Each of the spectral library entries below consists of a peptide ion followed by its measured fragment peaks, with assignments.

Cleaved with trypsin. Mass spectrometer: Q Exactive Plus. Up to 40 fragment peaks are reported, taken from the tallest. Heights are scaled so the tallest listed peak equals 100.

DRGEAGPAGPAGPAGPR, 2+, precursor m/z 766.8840
84.082	6
86.061	8
112.088	7 = imm(R-NH3)
115.087	6
127.087	18 = int GP-CO
129.103	21
155.082	14 = int GP
171.077	9
175.120	12 = y1
226.120	6 = int AGP
255.110	7 = b2-NH3
255.145	12 = y2-NH3
272.137	14 = b2
283.141	5 = int GPAG
312.169	14 = y3-NH3
329.196	6 = y3
458.200	12 = b4
497.287	5 = y5
554.307	5 = y6
669.324	6
700.857	11 = y16-NH3++
709.370	100 = y16++
721.377	6
722.392	11 = y8
744.372	16
744.881	17
745.873	8
749.366	11
757.878	22 = precursor-H2O++
758.371	77 = precursor-NH3++
779.415	14 = y9
811.372	7 = b9
947.508	13 = y11
979.456	6 = b11
1004.530	16 = y12
1036.479	7 = b12
1075.566	15 = y13
1204.583	6 = b14
1233.588	8
1261.621	17 = y15
Conf.: high, 99%

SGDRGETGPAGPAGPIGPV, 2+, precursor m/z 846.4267
86.061	9
86.097	9 = imm(L/I)
127.087	46 = int GP-CO
155.082	79 = int GP
171.077	9
175.119	6
183.150	26
215.140	100 = y2
226.119	15 = int GPA
240.171	9
268.166	13 = int GPI
272.161	67 = y3
283.140	6 = int GPAG
325.188	7 = int GPIG
390.210	8
465.284	7
482.299	21 = y5
493.220	6 = b11++
493.281	8 = int PAGPIG
539.321	19 = y6
577.266	8 = b13++
602.253	10 = b6
605.777	13 = b14++
615.349	7
618.322	15
703.299	7 = b7
707.412	7 = y8
760.322	9 = b8
764.433	8 = y9
900.417	11 = a10
928.414	19 = b10
933.483	6
985.434	27 = b11
1125.532	17 = a13
1153.526	21 = b13
1182.553	7 = a14
1210.547	35 = b14
1392.691	24 = a16
1420.687	15 = b16
1477.704	17 = b17
Conf.: high, 99%